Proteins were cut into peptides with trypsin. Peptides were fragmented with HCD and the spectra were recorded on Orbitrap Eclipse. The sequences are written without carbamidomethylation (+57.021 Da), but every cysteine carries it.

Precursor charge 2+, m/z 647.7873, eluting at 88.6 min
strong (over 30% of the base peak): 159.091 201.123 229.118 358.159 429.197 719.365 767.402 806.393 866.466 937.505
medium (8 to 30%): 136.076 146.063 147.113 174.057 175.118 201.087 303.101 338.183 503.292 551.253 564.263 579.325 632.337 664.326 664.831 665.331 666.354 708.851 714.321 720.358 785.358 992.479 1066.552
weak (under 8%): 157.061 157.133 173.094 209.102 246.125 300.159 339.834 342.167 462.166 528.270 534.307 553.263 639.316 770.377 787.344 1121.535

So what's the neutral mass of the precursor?
The value is 1293.560 Da, the product of (m/z − 1.00728) and 2.

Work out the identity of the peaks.
159.09 → imm(W)
806.39 → y8
719.37 → y7
175.12 → y1
992.48 → y9
503.29 → y5
174.06 → b1
303.10 → b2
632.34 → y6
146.06 → a1
1121.54 → y10

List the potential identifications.
1) [Acetyl]-MEWSSESAAVR	99%
Further peaks fit a co-eluting peptide: DLEAVTSQLYR (2+, m/z 647.83): b2 229.12, y2 338.18, b3 358.16, b4 429.20, y4 579.33, y5 666.35, y6 767.40, y7 866.47, y8 937.51, y9 1066.55